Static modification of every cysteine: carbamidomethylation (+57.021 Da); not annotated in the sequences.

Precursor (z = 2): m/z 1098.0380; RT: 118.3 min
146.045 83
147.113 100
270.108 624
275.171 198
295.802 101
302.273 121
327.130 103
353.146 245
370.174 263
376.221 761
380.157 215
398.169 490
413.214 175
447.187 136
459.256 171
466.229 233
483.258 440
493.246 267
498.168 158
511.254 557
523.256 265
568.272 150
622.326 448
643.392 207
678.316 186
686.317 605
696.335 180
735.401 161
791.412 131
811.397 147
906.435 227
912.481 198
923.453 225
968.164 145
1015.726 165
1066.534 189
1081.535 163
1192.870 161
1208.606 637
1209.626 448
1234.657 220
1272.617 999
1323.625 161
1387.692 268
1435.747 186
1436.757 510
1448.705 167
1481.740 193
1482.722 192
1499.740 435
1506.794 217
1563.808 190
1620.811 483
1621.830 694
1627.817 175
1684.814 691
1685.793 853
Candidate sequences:
* GPDGALGGANLGTSDLLYM(+15.99)TGAK 99%
Elemental formula: C93H151N25O34S
Calculated mass: 2194.0576 Da
Precursor mass error: +1.8 ppm
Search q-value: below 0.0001
Source protein: Porin (B9G79_16030, A0A1Z3NC01)
Observed mass: 2194.061 Da
Order not shown by the fragments: G1-D3, G8-A9, N10-L11, G12-T13, S14-D15, G21-A22
Annotated peaks:
146.045 83 unassigned
147.113 100 y1
270.108 624 b3
275.171 198 y3
295.802 101 unassigned
302.273 121 unassigned
327.130 103 b4
353.146 245 unassigned
370.174 263 a5
376.221 761 y4
380.157 215 b5-H2O
398.169 490 b5
413.214 175 unassigned
447.187 136 unassigned
459.256 171 y5-CH4SO
466.229 233 unassigned
483.258 440 a6
493.246 267 b6-H2O
498.168 158 unassigned
511.254 557 b6
523.256 265 y5
568.272 150 b7
622.326 448 unassigned
643.392 207 unassigned
678.316 186 b9-H2O
686.317 605 y6
696.335 180 b9
735.401 161 y7-CH4SO
791.412 131 unassigned
811.397 147 unassigned
906.435 227 b11-NH3
912.481 198 y8
923.453 225 b11
968.164 145 unassigned
1015.726 165 unassigned
1066.534 189 unassigned
1081.535 163 b13
1192.870 161 unassigned
1208.606 637 unassigned
1209.626 448 unassigned
1234.657 220 unassigned
1272.617 999 y12
1323.625 161 unassigned
1387.692 268 unassigned
1435.747 186 y14-CH4SO
1436.757 510 unassigned
1448.705 167 unassigned
1481.740 193 y14-H2O
1482.722 192 y14-NH3
1499.740 435 y14
1506.794 217 unassigned
1563.808 190 y16-CH4SO
1620.811 483 unassigned
1621.830 694 unassigned
1627.817 175 y16
1684.814 691 y17
1685.793 853 unassigned

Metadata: Conditions of this sample: organism: Bdellovibrio bacteriovorus; material: cells; extract: whole cell extract; method: Q Exactive, HCD, 120 min gradient. Digestion protease: trypsin. MS2 fragmentation method: HCD.